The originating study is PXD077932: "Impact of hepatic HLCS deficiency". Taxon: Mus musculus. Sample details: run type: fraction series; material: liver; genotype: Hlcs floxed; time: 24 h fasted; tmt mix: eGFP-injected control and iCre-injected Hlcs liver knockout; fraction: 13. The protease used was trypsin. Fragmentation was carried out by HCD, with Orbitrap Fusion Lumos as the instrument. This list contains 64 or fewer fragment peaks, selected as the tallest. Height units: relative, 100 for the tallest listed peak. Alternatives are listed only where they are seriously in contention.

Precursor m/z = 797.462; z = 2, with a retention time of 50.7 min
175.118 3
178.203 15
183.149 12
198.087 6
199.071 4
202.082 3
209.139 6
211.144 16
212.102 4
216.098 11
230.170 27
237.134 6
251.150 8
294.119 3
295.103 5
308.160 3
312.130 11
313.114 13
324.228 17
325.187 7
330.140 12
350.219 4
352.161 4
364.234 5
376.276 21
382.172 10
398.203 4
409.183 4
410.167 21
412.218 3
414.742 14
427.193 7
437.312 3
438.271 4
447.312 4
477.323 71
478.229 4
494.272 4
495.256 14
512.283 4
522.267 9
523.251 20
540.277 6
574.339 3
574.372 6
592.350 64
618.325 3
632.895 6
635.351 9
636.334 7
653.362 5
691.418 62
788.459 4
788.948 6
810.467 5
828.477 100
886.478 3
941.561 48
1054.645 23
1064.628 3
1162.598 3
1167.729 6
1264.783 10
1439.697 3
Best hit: QSNPLLIHVDTK[TMT6plex] (99%)
Chemical formula: C68[13C]4H121N18[15N]O21 | Calculated mass: 1592.9089 Da | Intensity explained: 88% | Bonds covered: 10 of 11 | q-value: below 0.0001 | Neutral mass: 1592.909 Da
Peak labels: 183.149 is int(PL-28) | 198.087 is b2-18 | 199.071 is b2-17 | 202.082 is int(SN) | 209.139 is int(HV-28) | 211.144 is int(PL) | 212.102 is int(NP) | 216.098 is b2 | 230.170 is whole tag | 237.134 is int(HV) | 251.150 is int(IH) | 312.130 is b3-18 | 313.114 is b3-17 | 324.228 is int(PLL) | 325.187 is int(NPL) | 330.140 is b3 | 350.219 is int(IHV) | 352.161 is int(HVD) | 364.234 is int(LIH) | 376.276 is y1 | 409.183 is b4-18 | 410.167 is b4-17 | 412.218 is int(SNPL) | 427.193 is b4 | 437.312 is int(PLLI) | 438.271 is int(NPLL) | 477.323 is y2 | 512.283 is a5 | 522.267 is b5-18 | 523.251 is b5-17 | 540.277 is b5 | 574.339 is y3-18 | 574.372 is int(PLLIH) | 592.350 is y3 | 632.895 is y9^2 | 635.351 is b6-18 | 636.334 is b6-17 | 653.362 is b6 | 691.418 is y4 | 788.459 is precursor-18^2 | 788.948 is precursor-17^2 | 810.467 is y5-18 | 828.477 is y5 | 886.478 is b8-17 | 941.561 is y6 | 1054.645 is y7 | 1167.729 is y8 | 1264.783 is y9